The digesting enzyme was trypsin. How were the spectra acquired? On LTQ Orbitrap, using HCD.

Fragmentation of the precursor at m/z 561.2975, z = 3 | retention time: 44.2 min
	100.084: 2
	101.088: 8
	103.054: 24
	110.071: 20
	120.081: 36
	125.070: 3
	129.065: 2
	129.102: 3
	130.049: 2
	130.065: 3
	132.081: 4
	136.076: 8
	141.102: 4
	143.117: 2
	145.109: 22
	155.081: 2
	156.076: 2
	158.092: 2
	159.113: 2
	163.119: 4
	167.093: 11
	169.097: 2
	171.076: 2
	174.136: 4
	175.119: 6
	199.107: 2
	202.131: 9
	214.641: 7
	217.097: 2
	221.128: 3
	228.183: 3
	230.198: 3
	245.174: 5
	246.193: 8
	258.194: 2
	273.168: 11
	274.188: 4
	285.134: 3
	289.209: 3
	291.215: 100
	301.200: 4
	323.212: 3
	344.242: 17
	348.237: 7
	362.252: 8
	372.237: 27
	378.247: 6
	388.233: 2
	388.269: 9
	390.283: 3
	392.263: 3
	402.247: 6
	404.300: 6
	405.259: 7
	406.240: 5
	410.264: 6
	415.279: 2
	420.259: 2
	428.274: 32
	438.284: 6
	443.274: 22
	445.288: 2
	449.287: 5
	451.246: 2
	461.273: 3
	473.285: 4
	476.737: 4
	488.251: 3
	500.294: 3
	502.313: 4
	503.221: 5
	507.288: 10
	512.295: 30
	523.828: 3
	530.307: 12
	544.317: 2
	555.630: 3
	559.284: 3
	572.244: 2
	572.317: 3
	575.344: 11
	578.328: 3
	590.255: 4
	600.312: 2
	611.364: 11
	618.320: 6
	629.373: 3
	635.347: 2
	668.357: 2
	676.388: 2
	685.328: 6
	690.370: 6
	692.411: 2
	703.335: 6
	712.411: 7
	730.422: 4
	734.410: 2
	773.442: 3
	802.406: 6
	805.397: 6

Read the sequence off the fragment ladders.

The precursor ion at m/z 561.2975 carries charge 3+, so its neutral mass is 1680.871 Da.

y ladder as read from the C-terminus, with water plus a proton (19.018) as the base:
y1 291.215: +272.197 = K(+144.10)
y2 428.274: +137.059 = H
y3 575.344: +147.070 = F
y4 690.370: +115.026 = D
y5 805.397: +115.027 = D
Subtracting the last y ion from MH+: 876.48 = a gap, not read here

The b ions, taken from the N-terminus, build up from a proton (1.007):
b1 202.131: +201.124 = G with the terminal +144.10
b2 273.168: +71.037 = A
b3 372.237: +99.069 = V
b4 443.274: +71.037 = A
b5 530.307: +87.033 = S
b6 629.373: +99.066 = V
b7 730.422: +101.049 = T

The complement of y 805.397 lies 147.07 from b 730.422: F

The matched peptide reads [iTRAQ4plex]-GAVASVTFDDFHK[iTRAQ4plex] and has a calculated mass of 1680.872 Da.

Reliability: almost certain, 99%
Peak identities: 291.22 y1, 428.27 y2, 214.64 y2++, 575.34 y3, 690.37 y4, 805.40 y5, 476.74 y6++, 202.13 b1, 273.17 b2, 372.24 b3, 443.27 b4, 530.31 b5, 629.37 b6, 730.42 b7, 274.19 y1-NH3, 410.26 y2-H2O, 512.30 b5-H2O, 611.36 b6-H2O, 712.41 b7-H2O, 174.14 a1, 245.17 a2, 344.24 a3, 415.28 a4, 502.31 a5, 285.13 int FH, 110.07 imm(H), 120.08 imm(F), 145.11 cleaved tag